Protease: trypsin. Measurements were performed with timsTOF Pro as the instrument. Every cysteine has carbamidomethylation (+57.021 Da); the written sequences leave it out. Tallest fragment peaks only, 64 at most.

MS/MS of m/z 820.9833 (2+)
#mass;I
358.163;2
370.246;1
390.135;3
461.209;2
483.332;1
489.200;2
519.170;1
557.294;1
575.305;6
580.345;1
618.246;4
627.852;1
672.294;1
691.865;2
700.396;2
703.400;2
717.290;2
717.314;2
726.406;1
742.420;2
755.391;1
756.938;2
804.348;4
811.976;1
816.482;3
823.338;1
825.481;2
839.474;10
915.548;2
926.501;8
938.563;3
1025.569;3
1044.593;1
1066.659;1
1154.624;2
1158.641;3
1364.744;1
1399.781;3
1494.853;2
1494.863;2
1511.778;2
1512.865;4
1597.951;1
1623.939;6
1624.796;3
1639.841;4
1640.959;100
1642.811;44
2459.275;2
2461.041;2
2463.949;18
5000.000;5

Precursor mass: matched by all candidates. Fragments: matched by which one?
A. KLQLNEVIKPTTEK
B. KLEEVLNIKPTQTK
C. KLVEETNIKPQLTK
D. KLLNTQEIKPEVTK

Pick A, KLQLNEVIKPTTEK.

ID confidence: 99%
Fragment annotation:
370.246 → b3
483.332 → b4
557.294 → y5-18
575.305 → y5
580.345 → b5-17
627.852 → y11-17^2
700.396 → y12^2
703.400 → y6
726.406 → b6
756.938 → y13^2
811.976 → prec-18^2
816.482 → y7
825.481 → b7
915.548 → y8
938.563 → b8
1044.593 → y9
1066.659 → b9
1158.641 → y10
1399.781 → y12
1494.853 → b13
1512.865 → y13
1640.959 → prec